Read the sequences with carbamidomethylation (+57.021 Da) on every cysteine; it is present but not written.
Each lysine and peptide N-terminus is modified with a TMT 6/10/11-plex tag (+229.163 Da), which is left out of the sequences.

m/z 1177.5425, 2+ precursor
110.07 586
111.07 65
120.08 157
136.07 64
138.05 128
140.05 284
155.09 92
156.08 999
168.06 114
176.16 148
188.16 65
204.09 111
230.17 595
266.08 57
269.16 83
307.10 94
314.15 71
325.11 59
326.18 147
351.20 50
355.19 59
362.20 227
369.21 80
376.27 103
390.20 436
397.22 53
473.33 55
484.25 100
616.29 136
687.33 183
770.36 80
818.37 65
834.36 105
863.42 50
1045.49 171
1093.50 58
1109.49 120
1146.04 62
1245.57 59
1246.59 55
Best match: CPEAM[+15.9949]FQPSFLGMESAGIH
P(correct): 0.80
Lower-ranked matches: CPEAMFQPSFLGM[+15.9949]ESAGIH 0.15
The fragments leave the site open.
Precursor neutral mass: 2353.070 Da
Peak annotations under the best match:
110.07 586 imm. H
111.07 65 ?
120.08 157 imm. F
136.07 64 ?
138.05 128 ?
140.05 284 ?
155.09 92 ?
156.08 999 y1
168.06 114 ?
176.16 148 ?
188.16 65 ?
204.09 111 ?
230.17 595 whole tag
266.08 57 ?
269.16 83 y2
307.10 94 ?
314.15 71 ?
325.11 59 ?
326.18 147 y3
351.20 50 ?
355.19 59 ?
362.20 227 a1
369.21 80 ?
376.27 103 ?
390.20 436 b1
397.22 53 y4
473.33 55 ?
484.25 100 y5
616.29 136 b3
687.33 183 b4
770.36 80 b5-CH4SO
818.37 65 ?
834.36 105 b5
863.42 50 ?
1045.49 171 b7-CH4SO
1093.50 58 ?
1109.49 120 b7
1146.04 62 ?
1245.57 59 ?
1246.59 55 ?

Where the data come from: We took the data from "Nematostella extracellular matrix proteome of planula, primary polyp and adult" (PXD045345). In terms of species, the sample is from Nematostella vectensis. Experimental condition: material: decellularized mesoglea (extracellular matrix). Proteins were subjected to digestion with trypsin. The mass spectrometer used for acquisition was Q Exactive.